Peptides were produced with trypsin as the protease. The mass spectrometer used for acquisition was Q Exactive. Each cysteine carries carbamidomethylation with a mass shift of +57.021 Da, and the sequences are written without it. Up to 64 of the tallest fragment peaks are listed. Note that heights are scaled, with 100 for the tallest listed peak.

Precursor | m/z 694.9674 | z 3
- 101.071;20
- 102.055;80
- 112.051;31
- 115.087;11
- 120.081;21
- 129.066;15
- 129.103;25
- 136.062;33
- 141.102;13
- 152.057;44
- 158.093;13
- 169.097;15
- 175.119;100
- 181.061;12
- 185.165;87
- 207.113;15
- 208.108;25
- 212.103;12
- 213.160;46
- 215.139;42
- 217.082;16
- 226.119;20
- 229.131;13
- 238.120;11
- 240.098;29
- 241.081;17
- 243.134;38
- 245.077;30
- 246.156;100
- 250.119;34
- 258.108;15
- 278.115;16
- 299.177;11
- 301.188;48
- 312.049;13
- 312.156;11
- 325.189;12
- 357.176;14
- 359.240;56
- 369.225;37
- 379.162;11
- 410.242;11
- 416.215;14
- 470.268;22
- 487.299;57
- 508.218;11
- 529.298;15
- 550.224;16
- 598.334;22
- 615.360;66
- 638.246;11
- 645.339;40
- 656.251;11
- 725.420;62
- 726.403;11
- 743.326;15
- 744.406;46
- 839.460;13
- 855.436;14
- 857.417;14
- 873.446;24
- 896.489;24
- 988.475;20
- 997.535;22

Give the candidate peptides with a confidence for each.
- VLEGAVS[+79.9663]DDEDEEQQIAR | 99%

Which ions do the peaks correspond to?
101.071 = imm. Q, 102.055 = imm. E, 158.093 = y1-NH3, 175.119 = y1, 185.165 = a2, 213.160 = b2, 229.131 = y2-NH3, 240.098 = int EGA-H2O, 246.156 = y2, 258.108 = int EGA, 357.176 = int EGAV, 359.240 = y3, 470.268 = b5, 487.299 = y4, 598.334 = y5-NH3, 615.360 = y5, 726.403 = y6-H2O, 744.406 = y6, 855.436 = y7-H2O, 873.446 = y7, 988.475 = y8

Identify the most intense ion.
m/z 246.156 is labelled y2, which refers to the last 2 residues (AR), charge 1+.

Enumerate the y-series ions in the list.
y1, y2, y3, y4, y5, y6, y7 and y8.

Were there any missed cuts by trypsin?
Missed sites: 0.